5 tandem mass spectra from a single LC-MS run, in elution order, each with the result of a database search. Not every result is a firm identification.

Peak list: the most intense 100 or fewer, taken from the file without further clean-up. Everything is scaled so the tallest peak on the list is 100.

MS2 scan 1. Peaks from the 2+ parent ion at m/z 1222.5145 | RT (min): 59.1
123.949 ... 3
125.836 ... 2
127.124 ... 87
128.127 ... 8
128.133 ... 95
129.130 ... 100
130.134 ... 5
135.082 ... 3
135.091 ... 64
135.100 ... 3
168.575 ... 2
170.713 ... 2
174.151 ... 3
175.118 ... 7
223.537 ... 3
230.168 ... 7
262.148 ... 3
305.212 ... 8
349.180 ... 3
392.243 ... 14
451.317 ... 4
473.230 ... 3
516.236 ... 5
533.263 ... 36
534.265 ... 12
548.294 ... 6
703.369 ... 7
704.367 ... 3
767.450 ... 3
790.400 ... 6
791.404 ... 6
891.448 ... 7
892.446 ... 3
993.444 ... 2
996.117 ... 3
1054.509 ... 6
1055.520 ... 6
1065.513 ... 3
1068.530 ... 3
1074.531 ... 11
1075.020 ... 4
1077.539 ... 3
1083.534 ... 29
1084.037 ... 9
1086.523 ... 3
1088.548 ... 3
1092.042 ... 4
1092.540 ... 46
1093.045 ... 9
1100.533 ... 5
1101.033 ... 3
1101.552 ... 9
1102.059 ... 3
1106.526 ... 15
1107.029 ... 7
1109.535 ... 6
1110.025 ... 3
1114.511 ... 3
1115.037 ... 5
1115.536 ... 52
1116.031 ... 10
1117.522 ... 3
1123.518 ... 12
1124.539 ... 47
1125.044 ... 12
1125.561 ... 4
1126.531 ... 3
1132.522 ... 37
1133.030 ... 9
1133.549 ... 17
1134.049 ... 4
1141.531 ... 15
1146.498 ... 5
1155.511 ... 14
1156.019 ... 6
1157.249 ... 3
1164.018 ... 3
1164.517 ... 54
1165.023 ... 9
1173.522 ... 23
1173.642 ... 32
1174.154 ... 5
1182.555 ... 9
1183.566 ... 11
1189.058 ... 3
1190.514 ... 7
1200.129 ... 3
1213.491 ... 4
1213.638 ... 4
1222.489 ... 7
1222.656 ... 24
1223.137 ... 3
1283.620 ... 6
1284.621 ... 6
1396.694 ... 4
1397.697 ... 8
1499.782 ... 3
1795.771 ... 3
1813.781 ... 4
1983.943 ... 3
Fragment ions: 175.12 is y1 +R | 262.15 is y2 +S | 349.18 is y3 +S | 533.26 is y5 +PS | 703.37 is y7 +GI | 790.40 is y8 +S | 891.45 is y9 +T | 1054.51 is y10 +Y | 1182.56 is y12 +GA | 1283.62 is y13 +T | 1396.69 is y14 +L | 392.24 is b1 +[+304.2071]-S | 516.24 is y5-NH3 | 548.29 is b3-H3PO4 | 1213.49 is prec-NH3++ | 305.21 is intact tag | 127.12 is tag reporter | 128.13 is tag reporter | 128.13 is tag reporter | 129.13 is tag reporter | 130.13 is tag reporter | 534.27 is y5 13C | 704.37 is y7 13C | 791.40 is y8 13C | 892.45 is y9 13C | 1055.52 is y10 13C | 1183.57 is y12 13C | 1284.62 is y13 13C | 1397.70 is y14 13C
Proposed peptide: [+304.2071]-SSS[+79.9663]M[+15.9949]SS[+79.9663]LTGAYTSGIPSSSR selected as M+1
Reliability: 30%
Competing matches: [+304.2071]-SS[+79.9663]SM[+15.9949]SS[+79.9663]LTGAYTSGIPSSSR selected as M+1 (prob. 25%); [+304.2071]-SSS[+79.9663]M[+15.9949]S[+79.9663]SLTGAYTSGIPSSSR selected as M+1 (prob. 20%); [+304.2071]-SS[+79.9663]SM[+15.9949]S[+79.9663]SLTGAYTSGIPSSSR selected as M+1 (prob. 15%); something else (prob. 10%)
These differ only in where the modification sits.
Protein: Nuclear envelope pore membrane protein POM 121C (POM121C, A8CG34)

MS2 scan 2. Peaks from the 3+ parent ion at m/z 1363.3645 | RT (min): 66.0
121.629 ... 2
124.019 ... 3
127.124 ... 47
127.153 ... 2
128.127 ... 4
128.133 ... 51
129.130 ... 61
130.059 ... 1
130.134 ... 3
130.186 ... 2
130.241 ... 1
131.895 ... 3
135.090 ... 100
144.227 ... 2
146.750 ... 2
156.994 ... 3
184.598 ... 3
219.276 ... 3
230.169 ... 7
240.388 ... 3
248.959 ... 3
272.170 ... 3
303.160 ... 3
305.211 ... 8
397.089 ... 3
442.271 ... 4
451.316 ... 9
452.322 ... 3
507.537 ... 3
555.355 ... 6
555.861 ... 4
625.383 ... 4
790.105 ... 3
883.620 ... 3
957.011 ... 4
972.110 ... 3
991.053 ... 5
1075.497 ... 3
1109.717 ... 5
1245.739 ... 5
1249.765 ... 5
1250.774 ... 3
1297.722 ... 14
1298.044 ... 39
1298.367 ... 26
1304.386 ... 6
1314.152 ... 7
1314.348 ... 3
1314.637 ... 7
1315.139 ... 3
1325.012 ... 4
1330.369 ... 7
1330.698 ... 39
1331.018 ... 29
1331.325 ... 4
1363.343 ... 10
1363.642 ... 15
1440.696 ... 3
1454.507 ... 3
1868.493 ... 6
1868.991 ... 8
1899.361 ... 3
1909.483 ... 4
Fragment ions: 451.32 is y1 +K[+304.2071] | 883.62 is y2 +K[+304.2071] | 1109.72 is y4 +PE | 442.27 is b1 +[+304.2071]-H | 555.36 is b2 +I | 1245.74 is b5 +K[+304.2071]EE | 1249.77 is y6-H3PO4 | 625.38 is y6-H3PO4++ | 1440.70 is b20-H3PO4++ | 1330.37 is prec-H3PO4+++ | 305.21 is intact tag | 127.12 is tag reporter | 128.13 is tag reporter | 128.13 is tag reporter | 129.13 is tag reporter | 130.13 is tag reporter | 452.32 is y1 13C | 1250.77 is y6-H3PO4 13C | 1330.70 is prec-H3PO4+++ 13C
Proposed peptide: [+304.2071]-HIK[+304.2071]EEPLS[+79.9663]EEEPC[+57.0215]TSTAIAS[+79.9663]PEK[+304.2071]K[+304.2071] selected as M+1
Reliability: 40%
Competing matches: [+304.2071]-HIK[+304.2071]EEPLSEEEPC[+57.0215]TS[+79.9663]TAIAS[+79.9663]PEK[+304.2071]K[+304.2071] selected as M+1 (prob. 25%); [+304.2071]-HIK[+304.2071]EEPLSEEEPC[+57.0215]T[+79.9663]STAIAS[+79.9663]PEK[+304.2071]K[+304.2071] selected as M+1 (prob. 10%); [+304.2071]-HIK[+304.2071]EEPLSEEEPC[+57.0215]TST[+79.9663]AIAS[+79.9663]PEK[+304.2071]K[+304.2071] selected as M+1 (prob. 10%)
These differ only in where the modification sits.
Protein: Nucleolar protein 58 (NOP58, Q9Y2X3)

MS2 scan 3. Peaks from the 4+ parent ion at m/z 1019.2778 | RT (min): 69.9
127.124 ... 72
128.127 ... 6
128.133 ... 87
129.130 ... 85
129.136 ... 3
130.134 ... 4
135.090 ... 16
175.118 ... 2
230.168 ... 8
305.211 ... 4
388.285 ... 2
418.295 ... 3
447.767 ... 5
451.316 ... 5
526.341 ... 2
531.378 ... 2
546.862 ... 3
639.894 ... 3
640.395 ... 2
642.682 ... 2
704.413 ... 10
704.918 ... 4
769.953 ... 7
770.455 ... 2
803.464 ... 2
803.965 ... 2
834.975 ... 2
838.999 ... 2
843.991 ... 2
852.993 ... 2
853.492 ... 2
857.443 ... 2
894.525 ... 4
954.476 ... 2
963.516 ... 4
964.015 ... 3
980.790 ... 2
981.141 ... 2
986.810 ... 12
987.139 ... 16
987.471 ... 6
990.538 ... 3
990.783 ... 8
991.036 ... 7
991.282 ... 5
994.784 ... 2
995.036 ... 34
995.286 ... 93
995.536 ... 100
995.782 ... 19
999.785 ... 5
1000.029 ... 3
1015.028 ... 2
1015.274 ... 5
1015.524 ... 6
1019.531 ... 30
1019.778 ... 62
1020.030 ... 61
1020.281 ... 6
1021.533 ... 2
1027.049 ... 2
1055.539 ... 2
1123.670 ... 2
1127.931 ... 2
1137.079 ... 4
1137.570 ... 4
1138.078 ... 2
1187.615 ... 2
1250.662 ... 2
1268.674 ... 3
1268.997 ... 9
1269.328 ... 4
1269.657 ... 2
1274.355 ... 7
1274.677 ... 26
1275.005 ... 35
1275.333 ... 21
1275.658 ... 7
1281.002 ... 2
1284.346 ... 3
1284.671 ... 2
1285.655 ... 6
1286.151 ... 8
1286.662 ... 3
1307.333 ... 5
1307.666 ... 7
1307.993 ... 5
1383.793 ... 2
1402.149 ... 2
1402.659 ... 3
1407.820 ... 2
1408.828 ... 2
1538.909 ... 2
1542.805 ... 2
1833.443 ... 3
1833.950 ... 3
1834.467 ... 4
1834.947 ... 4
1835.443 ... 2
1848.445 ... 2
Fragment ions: 451.32 is y1 +K[+304.2071] | 418.30 is b1 +[+304.2071]-I | 531.38 is b2 +I | 546.86 is b4++ +EK[+304.2071] | 639.89 is b6++ +AD | 1407.82 is b7 +E | 704.41 is b7++ | 1000.03 is b12++ | 1015.03 is prec-NH3++++ | 305.21 is intact tag | 127.12 is tag reporter | 128.13 is tag reporter | 128.13 is tag reporter | 129.13 is tag reporter | 129.14 is tag reporter | 130.13 is tag reporter | 640.40 is b6++ 13C | 704.92 is b7++ 13C | 1015.27 is prec-NH3++++ 13C | 1015.52 is prec-NH3++++ 13C2 | 1408.83 is b7 13C
Proposed peptide: [+304.2071]-IIEK[+304.2071]ADEM[+15.9949]LSEDVSVEPEGDQGLESLQGK[+304.2071]
Reliability: 85%
Competing matches: something else (prob. 15%)
Precursor error: -8.9 ppm
Protein: Serine/threonine-protein kinase WNK1 (WNK1, Q9H4A3)

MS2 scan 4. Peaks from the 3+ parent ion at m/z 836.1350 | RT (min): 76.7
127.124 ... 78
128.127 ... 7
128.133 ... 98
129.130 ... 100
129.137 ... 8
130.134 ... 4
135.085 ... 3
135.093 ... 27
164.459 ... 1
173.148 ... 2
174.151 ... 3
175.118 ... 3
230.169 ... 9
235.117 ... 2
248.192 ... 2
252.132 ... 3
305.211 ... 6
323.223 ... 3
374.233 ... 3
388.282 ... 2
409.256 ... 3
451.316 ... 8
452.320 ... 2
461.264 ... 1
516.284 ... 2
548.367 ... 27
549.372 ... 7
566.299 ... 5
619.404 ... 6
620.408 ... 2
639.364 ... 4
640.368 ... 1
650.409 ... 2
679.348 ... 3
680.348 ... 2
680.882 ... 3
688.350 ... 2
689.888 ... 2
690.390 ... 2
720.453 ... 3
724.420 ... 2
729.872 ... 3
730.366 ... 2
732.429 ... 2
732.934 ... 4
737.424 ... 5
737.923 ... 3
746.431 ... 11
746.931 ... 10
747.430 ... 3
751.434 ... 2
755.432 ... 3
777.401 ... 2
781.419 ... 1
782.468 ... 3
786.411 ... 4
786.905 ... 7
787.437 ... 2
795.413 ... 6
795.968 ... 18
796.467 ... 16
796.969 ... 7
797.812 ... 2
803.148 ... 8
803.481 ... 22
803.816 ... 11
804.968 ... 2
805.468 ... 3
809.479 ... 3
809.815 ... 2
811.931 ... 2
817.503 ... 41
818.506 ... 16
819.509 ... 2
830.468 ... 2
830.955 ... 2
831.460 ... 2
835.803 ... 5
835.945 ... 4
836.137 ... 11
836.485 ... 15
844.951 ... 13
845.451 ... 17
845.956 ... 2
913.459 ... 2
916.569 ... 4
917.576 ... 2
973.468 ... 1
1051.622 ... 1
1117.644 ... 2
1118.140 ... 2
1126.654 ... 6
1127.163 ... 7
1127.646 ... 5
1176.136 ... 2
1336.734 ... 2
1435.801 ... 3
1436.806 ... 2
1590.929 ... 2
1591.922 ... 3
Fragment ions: 451.32 is y1 +K[+304.2071] | 548.37 is y2 +P | 619.40 is y3 +A | 720.45 is y4 +T | 817.50 is y5 +P | 409.26 is y5++ | 916.57 is y6 +V | 688.35 is b7++ | 795.41 is b9++ +TL | 844.95 is b10++ +V | 461.26 is b2-H3PO4 | 1051.62 is b5-H3PO4 | 566.30 is b5-H2O++ | 639.36 is b7-H3PO4++ | 679.35 is b7-H2O++ | 689.89 is b8-H3PO4++ | 729.87 is b8-H2O++ | 746.43 is b9-H3PO4++ | 786.41 is b9-H2O++ | 786.91 is b9-NH3++ | 1590.93 is b10-H3PO4 | 795.97 is b10-H3PO4++ | 803.15 is prec-H3PO4+++ | 835.80 is prec+++ | 305.21 is intact tag | 127.12 is tag reporter | 128.13 is tag reporter | 128.13 is tag reporter | 129.13 is tag reporter | 129.14 is tag reporter | 130.13 is tag reporter | 452.32 is y1 13C | 549.37 is y2 13C | 620.41 is y3 13C | 690.39 is b8-H3PO4++ 13C | 746.93 is b9-H3PO4++ 13C | 747.43 is b9-H3PO4++ 13C2 | 796.47 is b10-H3PO4++ 13C | 796.97 is b10-H3PO4++ 13C2 | 803.48 is prec-H3PO4+++ 13C | 803.82 is prec-H3PO4+++ 13C2 | 818.51 is y5 13C | 819.51 is y5 13C2 | 836.14 is prec+++ 13C | 845.45 is b10++ 13C | 845.96 is b10++ 13C2 | 917.58 is y6 13C | 1591.92 is b10-H3PO4 13C
Proposed peptide: [+304.2071]-S[+79.9663]SGK[+304.2071]TPETLVPTAPK[+304.2071] selected as M+1
Reliability: 75%
Competing matches: [+304.2071]-SSGK[+304.2071]T[+79.9663]PETLVPTAPK[+304.2071] selected as M+1 (prob. 15%); [+304.2071]-SS[+79.9663]GK[+304.2071]TPETLVPTAPK[+304.2071] selected as M+1 (prob. 10%)
These differ only in where the modification sits.
Protein: Mediator of DNA damage checkpoint protein 1 (MDC1, Q14676)

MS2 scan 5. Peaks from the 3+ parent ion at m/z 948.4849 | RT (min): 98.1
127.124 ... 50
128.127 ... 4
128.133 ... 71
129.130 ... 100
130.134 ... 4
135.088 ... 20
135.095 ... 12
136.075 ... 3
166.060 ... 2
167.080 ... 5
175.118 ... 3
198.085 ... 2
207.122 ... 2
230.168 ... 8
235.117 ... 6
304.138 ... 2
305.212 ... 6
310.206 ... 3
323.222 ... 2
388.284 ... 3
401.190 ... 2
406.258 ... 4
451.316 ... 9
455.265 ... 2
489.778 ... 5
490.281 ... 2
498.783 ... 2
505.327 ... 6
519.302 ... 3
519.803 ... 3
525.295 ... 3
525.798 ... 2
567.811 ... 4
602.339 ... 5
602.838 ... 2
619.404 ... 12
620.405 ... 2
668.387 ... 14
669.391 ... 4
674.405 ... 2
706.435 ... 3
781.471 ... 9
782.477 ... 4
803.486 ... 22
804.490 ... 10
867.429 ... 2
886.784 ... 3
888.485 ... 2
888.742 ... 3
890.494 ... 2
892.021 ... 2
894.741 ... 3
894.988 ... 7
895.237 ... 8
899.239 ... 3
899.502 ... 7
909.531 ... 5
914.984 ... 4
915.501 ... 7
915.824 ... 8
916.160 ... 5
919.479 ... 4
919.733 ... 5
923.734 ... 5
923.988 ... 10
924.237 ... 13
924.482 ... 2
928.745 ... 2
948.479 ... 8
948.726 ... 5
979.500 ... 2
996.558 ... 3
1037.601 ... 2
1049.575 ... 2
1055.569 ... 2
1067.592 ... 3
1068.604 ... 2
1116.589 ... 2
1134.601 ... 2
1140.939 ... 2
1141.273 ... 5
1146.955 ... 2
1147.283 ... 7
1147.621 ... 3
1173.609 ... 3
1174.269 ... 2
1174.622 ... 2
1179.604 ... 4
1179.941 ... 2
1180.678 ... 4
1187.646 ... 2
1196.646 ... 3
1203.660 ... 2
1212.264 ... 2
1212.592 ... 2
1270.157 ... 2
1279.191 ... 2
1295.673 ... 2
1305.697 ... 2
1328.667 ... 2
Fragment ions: 175.12 is y1 +R | 602.34 is b3 +[+304.2071]-EAP | 909.53 is b6 +PLP | 1180.68 is b9 +TVA | 406.26 is a1 | 305.21 is intact tag | 127.12 is tag reporter | 128.13 is tag reporter | 128.13 is tag reporter | 129.13 is tag reporter | 130.13 is tag reporter
Proposed peptide: [+304.2071]-EAPPLPTVARTEEAVGRVGC[+57.0215]ADSR selected as M+1
Reliability: 55%
Competing matches: something else (prob. 45%)

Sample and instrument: The study covers Homo sapiens and Bos taurus. Recorded for this sample: strain: Expi293; material: cell line tryptic peptides; treatment: pooled quench conditions; extract: phosphopeptide enriched (Zr IMAC); pooled channels: Tris, hydroxylamine, methylamine quench. The digestion used trypsin. The instrument in this experiment was Orbitrap Ascend; ions were fragmented by HCD.